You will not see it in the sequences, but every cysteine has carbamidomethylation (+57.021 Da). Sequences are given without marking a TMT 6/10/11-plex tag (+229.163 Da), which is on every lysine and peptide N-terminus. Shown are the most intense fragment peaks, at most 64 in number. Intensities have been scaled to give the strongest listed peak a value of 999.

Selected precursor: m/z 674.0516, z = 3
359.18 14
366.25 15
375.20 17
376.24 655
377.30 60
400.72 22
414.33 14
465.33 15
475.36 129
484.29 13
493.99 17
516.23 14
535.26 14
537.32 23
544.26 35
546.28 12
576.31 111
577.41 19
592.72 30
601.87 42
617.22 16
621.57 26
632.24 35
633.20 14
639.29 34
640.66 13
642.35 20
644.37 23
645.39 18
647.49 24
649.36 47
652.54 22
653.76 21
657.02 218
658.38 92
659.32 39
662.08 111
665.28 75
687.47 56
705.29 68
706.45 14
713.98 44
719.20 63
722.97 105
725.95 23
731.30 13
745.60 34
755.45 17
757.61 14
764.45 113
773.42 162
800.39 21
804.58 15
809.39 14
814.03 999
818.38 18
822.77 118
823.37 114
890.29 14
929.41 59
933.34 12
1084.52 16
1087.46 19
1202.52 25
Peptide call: LASMSPIGTDLETVK
Est. probability: 99%
Modifications: only the fixed ones
Molecular formula: C83[13C]8H156N18[15N]2O28S
Theoretical neutral mass: 2019.1328 Da
Backbone bonds with an ion: 9 of 14
Taxon: Homo sapiens
Residues the ladder does not order: L1-M4, P6-I7, G8-T9
Annotated peaks:
359.18 14 unassigned
366.25 15 unassigned
375.20 17 unassigned
376.24 655 y1
377.30 60 y1 isotope
400.72 22 unassigned
414.33 14 unassigned
465.33 15 unassigned
475.36 129 y2
484.29 13 unassigned
493.99 17 unassigned
516.23 14 unassigned
535.26 14 unassigned
537.32 23 y8-18^2+
544.26 35 b9^2+
546.28 12 unassigned
576.31 111 y3
577.41 19 y3 isotope
592.72 30 b10-18^2+
601.87 42 b10^2+
617.22 16 unassigned
621.57 26 unassigned
632.24 35 b4
633.20 14 b4 isotope
639.29 34 unassigned
640.66 13 unassigned
642.35 20 y10-18^2+
644.37 23 unassigned
645.39 18 unassigned
647.49 24 unassigned
649.36 47 b11-18^2+
652.54 22 unassigned
653.76 21 unassigned
657.02 218 unassigned
658.38 92 b11^2+
659.32 39 unassigned
662.08 111 unassigned
665.28 75 unassigned
687.47 56 unassigned
705.29 68 y4
706.45 14 y4 isotope
713.98 44 unassigned
719.20 63 b5
722.97 105 b12^2+
725.95 23 unassigned
731.30 13 unassigned
745.60 34 unassigned
755.45 17 unassigned
757.61 14 unassigned
764.45 113 b13-18^2+
773.42 162 b13^2+
800.39 21 y5-18
804.58 15 unassigned
809.39 14 unassigned
814.03 999 b14-18^2+
818.38 18 unassigned
822.77 118 b14^2+
823.37 114 unassigned
890.29 14 unassigned
929.41 59 b7
933.34 12 unassigned
1084.52 16 unassigned
1087.46 19 b9
1202.52 25 b10

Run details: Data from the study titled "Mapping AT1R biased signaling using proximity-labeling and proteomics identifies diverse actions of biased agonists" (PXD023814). The biological material was derived from Homo sapiens. Sample conditions: material: cells (streptavidin-enriched proximity-labeled proteins); genotype: doxycycline-inducible AT1R-APEX overexpression; extract: biotin-streptavidin enrichment; method: TMT multiplexed labeling, Orbitrap. Enzyme used for proteolysis: trypsin. Fragmentation | CID. Fragment tolerance: 0.5 m/z.